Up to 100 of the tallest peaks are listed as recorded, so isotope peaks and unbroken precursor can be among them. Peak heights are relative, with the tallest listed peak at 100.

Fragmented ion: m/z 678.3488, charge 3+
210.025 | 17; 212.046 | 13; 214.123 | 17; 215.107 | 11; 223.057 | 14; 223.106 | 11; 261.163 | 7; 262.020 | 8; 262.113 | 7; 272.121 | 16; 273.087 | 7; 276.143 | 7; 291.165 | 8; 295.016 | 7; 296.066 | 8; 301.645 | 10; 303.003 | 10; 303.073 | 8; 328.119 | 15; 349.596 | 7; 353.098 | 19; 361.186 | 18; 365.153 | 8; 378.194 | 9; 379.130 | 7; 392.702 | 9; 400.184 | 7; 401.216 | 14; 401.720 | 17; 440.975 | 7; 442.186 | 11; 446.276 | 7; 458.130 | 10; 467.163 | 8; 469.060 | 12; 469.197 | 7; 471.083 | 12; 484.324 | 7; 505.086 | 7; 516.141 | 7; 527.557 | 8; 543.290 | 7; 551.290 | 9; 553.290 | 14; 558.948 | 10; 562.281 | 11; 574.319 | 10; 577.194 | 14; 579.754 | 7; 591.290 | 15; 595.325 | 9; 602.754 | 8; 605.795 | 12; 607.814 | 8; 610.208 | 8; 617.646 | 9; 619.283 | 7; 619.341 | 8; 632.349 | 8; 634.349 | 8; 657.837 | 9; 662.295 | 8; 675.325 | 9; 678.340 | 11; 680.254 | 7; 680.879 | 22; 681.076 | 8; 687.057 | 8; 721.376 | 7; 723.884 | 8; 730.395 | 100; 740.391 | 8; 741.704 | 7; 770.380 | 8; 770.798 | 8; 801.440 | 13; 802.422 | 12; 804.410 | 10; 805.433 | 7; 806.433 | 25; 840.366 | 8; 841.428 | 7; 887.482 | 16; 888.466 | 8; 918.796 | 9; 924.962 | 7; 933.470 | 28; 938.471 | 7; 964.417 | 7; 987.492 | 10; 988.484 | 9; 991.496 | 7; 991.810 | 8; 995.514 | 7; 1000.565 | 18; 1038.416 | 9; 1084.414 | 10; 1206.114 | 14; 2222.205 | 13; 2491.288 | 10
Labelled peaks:
m/z 392.702: y7-NH3^2
m/z 401.216: y7^2
m/z 543.290: b9-H2O^2
m/z 607.814: b10-H2O^2
m/z 730.395: y6
m/z 801.440: y7
m/z 804.410: b6
m/z 933.470: b7
m/z 987.492: y9
Leading candidate: REYLLEELGEAPVDLMR (strong, 90%)
Mass error: -2.6 ppm
Intensity explained: 18%
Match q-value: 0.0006
Taxon: Saccharomyces cerevisiae

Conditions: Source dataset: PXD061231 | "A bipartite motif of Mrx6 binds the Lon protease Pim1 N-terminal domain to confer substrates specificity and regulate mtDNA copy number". organism=Saccharomyces cerevisiae. Experimental condition: material: mitochondria. Enzyme used for proteolysis: trypsin. The experiment used impact II as its mass spectrometer. These are deconvoluted peaks, so an ion of higher charge, the precursor included, can appear at its 1+ m/z.